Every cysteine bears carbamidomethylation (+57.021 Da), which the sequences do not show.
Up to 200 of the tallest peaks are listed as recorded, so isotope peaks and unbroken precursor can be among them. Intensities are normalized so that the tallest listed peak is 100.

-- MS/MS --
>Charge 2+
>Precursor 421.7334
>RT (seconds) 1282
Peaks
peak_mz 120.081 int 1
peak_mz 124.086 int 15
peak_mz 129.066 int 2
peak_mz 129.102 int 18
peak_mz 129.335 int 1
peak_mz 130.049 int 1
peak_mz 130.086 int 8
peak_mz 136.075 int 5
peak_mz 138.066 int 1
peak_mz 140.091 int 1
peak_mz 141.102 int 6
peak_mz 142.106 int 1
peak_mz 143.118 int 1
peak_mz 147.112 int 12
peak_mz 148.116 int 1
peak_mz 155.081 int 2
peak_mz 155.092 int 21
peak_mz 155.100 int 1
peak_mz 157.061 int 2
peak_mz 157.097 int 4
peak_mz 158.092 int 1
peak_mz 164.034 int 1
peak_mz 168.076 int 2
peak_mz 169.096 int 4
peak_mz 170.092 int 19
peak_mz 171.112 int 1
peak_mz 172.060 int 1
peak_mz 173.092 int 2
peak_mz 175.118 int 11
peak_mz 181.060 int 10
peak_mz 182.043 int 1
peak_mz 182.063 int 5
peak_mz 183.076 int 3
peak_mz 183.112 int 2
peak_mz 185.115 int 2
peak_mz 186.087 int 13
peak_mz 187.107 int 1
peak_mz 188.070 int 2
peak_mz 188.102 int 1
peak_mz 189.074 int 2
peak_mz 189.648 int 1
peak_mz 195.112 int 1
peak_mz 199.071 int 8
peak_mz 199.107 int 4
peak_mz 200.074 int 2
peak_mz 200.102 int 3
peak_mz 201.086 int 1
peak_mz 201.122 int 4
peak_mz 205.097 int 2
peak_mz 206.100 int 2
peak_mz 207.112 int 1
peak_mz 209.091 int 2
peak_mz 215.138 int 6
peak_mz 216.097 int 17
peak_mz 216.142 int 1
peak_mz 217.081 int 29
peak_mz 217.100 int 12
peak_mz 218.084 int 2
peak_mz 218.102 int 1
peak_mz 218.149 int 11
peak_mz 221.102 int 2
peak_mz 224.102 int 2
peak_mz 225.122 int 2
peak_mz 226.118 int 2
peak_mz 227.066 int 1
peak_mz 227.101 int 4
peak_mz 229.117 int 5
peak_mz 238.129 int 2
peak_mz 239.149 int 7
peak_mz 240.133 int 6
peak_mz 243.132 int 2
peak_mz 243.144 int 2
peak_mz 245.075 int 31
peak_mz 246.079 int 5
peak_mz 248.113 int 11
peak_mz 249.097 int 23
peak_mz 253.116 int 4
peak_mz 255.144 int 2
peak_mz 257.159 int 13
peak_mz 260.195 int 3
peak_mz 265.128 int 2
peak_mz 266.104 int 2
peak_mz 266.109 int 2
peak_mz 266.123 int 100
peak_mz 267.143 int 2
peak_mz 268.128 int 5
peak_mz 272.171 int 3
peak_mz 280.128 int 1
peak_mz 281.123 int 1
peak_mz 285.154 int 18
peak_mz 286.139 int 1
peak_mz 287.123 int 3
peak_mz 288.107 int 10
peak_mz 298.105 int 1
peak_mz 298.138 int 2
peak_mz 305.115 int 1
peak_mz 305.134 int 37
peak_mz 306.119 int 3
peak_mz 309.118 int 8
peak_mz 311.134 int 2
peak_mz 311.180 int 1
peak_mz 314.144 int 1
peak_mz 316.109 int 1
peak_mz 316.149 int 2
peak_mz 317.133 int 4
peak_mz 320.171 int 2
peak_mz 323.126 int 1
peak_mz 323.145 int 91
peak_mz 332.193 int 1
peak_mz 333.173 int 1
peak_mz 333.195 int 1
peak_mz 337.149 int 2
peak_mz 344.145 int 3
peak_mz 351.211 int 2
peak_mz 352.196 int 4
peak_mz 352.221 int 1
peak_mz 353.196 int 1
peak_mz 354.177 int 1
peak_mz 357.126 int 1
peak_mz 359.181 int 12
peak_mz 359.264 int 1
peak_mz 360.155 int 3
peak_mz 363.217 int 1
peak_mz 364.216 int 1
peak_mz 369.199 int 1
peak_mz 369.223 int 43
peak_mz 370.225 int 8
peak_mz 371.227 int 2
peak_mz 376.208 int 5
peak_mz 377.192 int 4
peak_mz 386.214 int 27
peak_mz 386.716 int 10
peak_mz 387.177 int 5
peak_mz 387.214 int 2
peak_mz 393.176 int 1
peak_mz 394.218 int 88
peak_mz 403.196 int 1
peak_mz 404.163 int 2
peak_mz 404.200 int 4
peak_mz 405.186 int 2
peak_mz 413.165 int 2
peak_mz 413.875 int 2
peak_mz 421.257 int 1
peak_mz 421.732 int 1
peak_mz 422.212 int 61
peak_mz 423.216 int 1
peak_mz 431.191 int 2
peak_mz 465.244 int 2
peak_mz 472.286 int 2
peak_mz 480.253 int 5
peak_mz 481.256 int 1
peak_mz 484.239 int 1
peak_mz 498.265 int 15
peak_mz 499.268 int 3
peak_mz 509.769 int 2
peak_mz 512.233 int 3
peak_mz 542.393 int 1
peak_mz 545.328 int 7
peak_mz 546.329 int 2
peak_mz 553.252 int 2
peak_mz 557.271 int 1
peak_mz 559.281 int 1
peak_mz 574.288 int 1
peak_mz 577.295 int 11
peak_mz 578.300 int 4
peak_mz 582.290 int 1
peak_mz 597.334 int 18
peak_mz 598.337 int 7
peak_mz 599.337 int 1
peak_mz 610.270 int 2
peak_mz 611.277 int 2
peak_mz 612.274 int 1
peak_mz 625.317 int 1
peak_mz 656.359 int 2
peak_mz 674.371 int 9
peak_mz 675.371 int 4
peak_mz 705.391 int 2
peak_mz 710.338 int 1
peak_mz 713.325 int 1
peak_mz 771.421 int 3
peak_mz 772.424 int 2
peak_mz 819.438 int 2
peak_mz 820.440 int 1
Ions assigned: [(129.102, "y1-H2O"), (130.086, "y1-NH3"), (141.102, "a2"), (142.106, "a2 isotope"), (147.112, "y1"), (148.116, "y1 isotope"), (169.096, "b2"), (260.195, "y2"), (280.128, "b3-H2O"), (298.138, "b3"), (337.149, "b4-H2O"), (359.264, "y3"), (386.214, "y7²⁺"), (386.716, "y7²⁺ isotope"), (387.214, "y7²⁺ 2nd isotope"), (421.732, "precursor²⁺"), (545.328, "y5"), (546.329, "y5 isotope"), (656.359, "y6-H2O"), (674.371, "y6"), (675.371, "y6 isotope"), (771.421, "y7"), (772.424, "y7 isotope")]
Matches:
- APEGEVLK - 60%
- other - 40%
Neutral mass: 841.452 Da

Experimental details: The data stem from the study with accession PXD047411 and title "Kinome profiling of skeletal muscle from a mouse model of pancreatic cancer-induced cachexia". Sample source (organism): Mus musculus. Recorded for this sample: strain: C57BL/6J; material: quadriceps muscle; extract: multiplexed kinase inhibitor bead enrichment. Protease for the digest: trypsin. Instrument: Q Exactive HF (fragmentation by HCD).